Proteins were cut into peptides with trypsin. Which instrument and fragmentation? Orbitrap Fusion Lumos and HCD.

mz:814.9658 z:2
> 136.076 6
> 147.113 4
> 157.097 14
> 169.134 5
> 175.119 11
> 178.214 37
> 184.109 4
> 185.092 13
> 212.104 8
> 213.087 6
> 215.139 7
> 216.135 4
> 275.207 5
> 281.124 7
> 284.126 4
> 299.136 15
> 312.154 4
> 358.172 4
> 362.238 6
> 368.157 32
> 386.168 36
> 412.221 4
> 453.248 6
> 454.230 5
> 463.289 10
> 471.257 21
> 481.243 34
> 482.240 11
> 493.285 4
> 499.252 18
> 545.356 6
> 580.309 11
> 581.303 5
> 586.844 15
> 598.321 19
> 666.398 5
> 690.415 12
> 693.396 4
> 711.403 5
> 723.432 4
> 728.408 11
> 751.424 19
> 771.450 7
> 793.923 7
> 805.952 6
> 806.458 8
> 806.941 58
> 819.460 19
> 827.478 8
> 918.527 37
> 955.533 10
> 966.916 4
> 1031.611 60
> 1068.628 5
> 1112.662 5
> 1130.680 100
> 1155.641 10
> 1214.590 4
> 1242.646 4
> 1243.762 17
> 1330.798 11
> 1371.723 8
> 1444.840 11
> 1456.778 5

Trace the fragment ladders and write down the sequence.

A neutral mass of 1627.917 Da follows from the precursor at m/z 814.9658 with charge 2+.

The y ladder begins at 19.018 (water plus a proton) and is read from the C-terminus:
y1 147.113: +128.095 = K
y2 275.207: +128.094 = K
y3 362.238: +87.031 = S
y4 463.289: +101.051 = T
y6 690.415: +227.126 = possibly A + R, or L/I + N, or Q + V (order not shown)
y7 819.460: +129.045 = E
y8 918.527: +99.067 = V
y9 1031.611: +113.084 = L/I
y10 1130.680: +99.069 = V
y11 1243.762: +113.082 = L/I
y12 1330.798: +87.036 = S
y13 1444.840: +114.042 = N
Gap from the last y ion to MH+: 184.08 = possibly P + S (order not shown)

Beginning at a proton (1.007), read the b ions from the N-terminus:
b2 185.092: +184.085 = possibly P + S (order not shown)
b3 299.136: +114.044 = N
b4 386.168: +87.032 = S
b5 499.252: +113.084 = L/I
b6 598.321: +99.069 = V
b7 711.403: +113.082 = L/I

So far the sequence reads [184.085]NSLVLVE[227.126]TSKK, with masses in place of the unread parts. Mass does not tell L from I, so L stands for either.

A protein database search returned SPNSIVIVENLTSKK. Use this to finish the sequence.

- SP: calculated 184.085, observed 184.085
- NL: calculated 227.127, observed 227.126
Peptide mass: 1627.914 Da (calculated).

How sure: firm
Peaks accounted for: 147.113 (y(1)) | 157.097 (a(2)) | 184.109 (int PN-CO) | 185.092 (b(2)) | 212.104 (int PN) | 215.139 (int LT) | 216.135 (int SK) | 275.207 (y(2)) | 281.124 (b(3)-H2O) | 299.136 (b(3)) | 358.172 (a(4)) | 362.238 (y(3)) | 368.157 (b(4)-H2O) | 386.168 (b(4)) | 412.221 (int PNSI) | 463.289 (y(4)) | 471.257 (a(5)) | 481.243 (b(5)-H2O) | 499.252 (b(5)) | 580.309 (b(6)-H2O) | 598.321 (b(6)) | 690.415 (y(6)) | 693.396 (b(7)-H2O) | 711.403 (b(7)) | 771.450 (y(14)^2) | 806.458 (p-NH3^2) | 819.460 (y(7)) | 918.527 (y(8)) | 1031.611 (y(9)) | 1112.662 (y(10)-H2O) | 1130.680 (y(10)) | 1243.762 (y(11)) | 1330.798 (y(12)) | 1444.840 (y(13))